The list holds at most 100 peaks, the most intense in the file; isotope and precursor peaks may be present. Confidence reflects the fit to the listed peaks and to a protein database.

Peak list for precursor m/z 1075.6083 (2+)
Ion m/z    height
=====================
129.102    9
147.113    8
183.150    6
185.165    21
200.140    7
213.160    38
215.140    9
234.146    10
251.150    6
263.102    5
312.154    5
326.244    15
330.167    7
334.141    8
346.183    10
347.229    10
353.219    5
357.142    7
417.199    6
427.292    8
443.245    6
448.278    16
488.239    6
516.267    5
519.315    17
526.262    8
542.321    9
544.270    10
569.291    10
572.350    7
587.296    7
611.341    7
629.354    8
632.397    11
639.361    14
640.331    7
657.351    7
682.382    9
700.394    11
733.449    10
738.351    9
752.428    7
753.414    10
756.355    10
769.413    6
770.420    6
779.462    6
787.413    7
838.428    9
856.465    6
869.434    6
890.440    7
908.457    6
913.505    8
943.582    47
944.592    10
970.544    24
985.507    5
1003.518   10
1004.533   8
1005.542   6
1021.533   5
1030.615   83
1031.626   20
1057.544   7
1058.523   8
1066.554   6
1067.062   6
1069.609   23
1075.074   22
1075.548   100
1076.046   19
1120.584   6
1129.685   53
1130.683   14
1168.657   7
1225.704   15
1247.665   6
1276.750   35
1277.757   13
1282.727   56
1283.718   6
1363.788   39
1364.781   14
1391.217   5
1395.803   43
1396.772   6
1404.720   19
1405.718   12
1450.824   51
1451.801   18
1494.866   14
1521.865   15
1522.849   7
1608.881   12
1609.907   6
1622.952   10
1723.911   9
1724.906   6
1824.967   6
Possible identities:
#1 VILTDSASSFVSPLTLATLSK (confidence 0.99)
Calculated monoisotopic mass: 2149.1882 Da; Intensity explained: 51%; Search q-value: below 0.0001; Source protein: Coenzyme A biosynthesis bifunctional protein CoaBC (coaBC, F0RF91); Location: 36-56; Organism: Cellulophaga lytica; Residues whose order the peaks leave open: V1-I2, P13-L14
What each peak is: y1 (147.113), y2 (234.146), y3 (347.229), y4 (448.278), y5 (519.315), y6 (632.397), y7 (733.449), y9 (943.582), y10 (1030.615), y11 (1129.685), y12 (1276.750), y13 (1363.788), y14 (1450.824), y15 (1521.865), y16 (1608.881), y17 (1723.911), y18 (1824.967), b2 (213.160), b3 (326.244), b4 (427.292), b5 (542.321), b6 (629.354), b7 (700.394), b8 (787.413), b10 (1021.533), b11 (1120.584), y1-H2O (129.102), y15-H2O 2+ (752.428), b6-H2O (611.341), b7-H2O (682.382), b8-H2O (769.413), b10-H2O (1003.518), a2 (185.165), internal LT (215.140), internal LTD-H2O (312.154), internal LTD (330.167), internal LTDS (417.199), b8-H2O iso1 (770.420), y9 iso1 (944.592), y10 iso1 (1031.626), y11 iso1 (1130.683), y12 iso1 (1277.757), y13 iso1 (1364.781), y17 iso1 (1724.906)

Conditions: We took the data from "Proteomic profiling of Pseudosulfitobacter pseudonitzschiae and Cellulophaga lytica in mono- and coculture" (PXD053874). Organisms in this study: Cellulophaga lytica and Pseudosulfitobacter pseudonitzschiae. Recorded for this sample: material: cells from agar colonies; medium: RMAR agar (1.2% agar). The digest was prepared with trypsin. Peptides were fragmented with HCD and the spectra were recorded on Orbitrap Exploris 480.